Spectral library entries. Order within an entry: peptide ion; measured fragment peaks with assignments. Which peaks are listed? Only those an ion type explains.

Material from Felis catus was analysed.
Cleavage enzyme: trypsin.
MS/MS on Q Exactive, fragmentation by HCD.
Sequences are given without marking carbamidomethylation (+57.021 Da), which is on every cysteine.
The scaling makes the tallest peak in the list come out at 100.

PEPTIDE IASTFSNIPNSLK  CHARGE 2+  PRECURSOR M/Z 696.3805
120.08	16	imm F
129.10	11	y1-H2O
130.09	3	y1-NH3
147.11	7	y1
157.13	35	a2
159.08	9	int. AS
161.09	6	int. ST-CO
171.08	6	int. ST-H2O
185.13	47	b2
189.09	5	int. ST
212.10	2	int. PN
221.13	6	int. TF-CO
249.12	4	int. TF
254.15	6	b3-H2O
272.16	6	b3
299.13	5	int. PNS
318.15	7	int. STF-H2O
336.16	2	int. STF
347.23	8	y3
349.15	2	int. FSN
355.20	7	b4-H2O
412.22	7	int. SNIP
540.32	2	y5-H2O
541.30	5	y5-NH3
551.80	5	y10-H2O++
558.32	100	y5
671.41	12	y6
785.45	13	y7
872.48	39	y8
1002.52	2	y9-NH3
1019.55	18	y9
1120.59	7	y10
1207.64	19	y11
1278.66	5	y12
Confidence: high, 99%

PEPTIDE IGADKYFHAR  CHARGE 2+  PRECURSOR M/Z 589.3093
101.07	5	int. GA-CO
110.07	13	imm H
120.08	6	imm F
129.07	6	int. GA
136.08	77	imm Y
143.12	10	a2
158.09	5	y1-NH3
171.11	42	b2
175.12	45	y1
242.15	11	b3
244.09	7	int. GAD
244.13	24	int. DK
246.16	25	y2
357.18	25	b4
372.19	6	int. GADK
383.21	36	y3
411.22	23	y6++
468.74	17	y7++
485.27	5	b5
504.26	18	y8++
523.76	6	y9-H2O++
524.26	8	y9-NH3++
530.28	62	y4
532.77	100	y9++
580.30	6	parent-H2O++
630.32	6	b6-H2O
648.33	8	b6
693.35	92	y5
821.44	33	y6
936.47	19	y7
1007.51	10	y8
1064.53	29	y9
Confidence: high, 99%

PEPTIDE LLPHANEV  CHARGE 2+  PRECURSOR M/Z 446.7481
102.06	1	imm E
110.07	5	imm H
118.09	12	y1
186.09	2	int. AN
199.18	100	a2
207.12	4	int. PH-CO
209.10	5	int. HA
227.18	19	b2
229.12	7	y2-H2O
235.12	56	int. PH
306.16	10	int. PHA
315.13	4	int. ANE
323.15	1	int. HAN
420.20	8	int. PHAN
452.19	4	int. HANE
461.29	1	b4
549.24	22	int. PHANE
552.24	1	y5-NH3
569.27	7	y5
646.37	1	b6
648.31	8	y6-H2O
649.30	10	y6-NH3
666.32	47	y6
775.41	3	b7
779.40	3	y7
Confidence: high, 99%

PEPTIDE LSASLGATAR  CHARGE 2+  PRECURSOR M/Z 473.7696
158.09	20	y1-NH3
173.13	70	a2
175.12	100	y1
183.11	58	b2-H2O
201.12	58	b2
246.16	9	y2
254.15	31	b3-H2O
341.18	20	b4-H2O
347.21	7	y3
418.24	11	y4
464.76	21	parent-H2O++
465.26	7	parent-NH3++
588.35	36	y6
675.38	71	y7
746.41	90	y8
833.45	64	y9
Confidence: high, 99%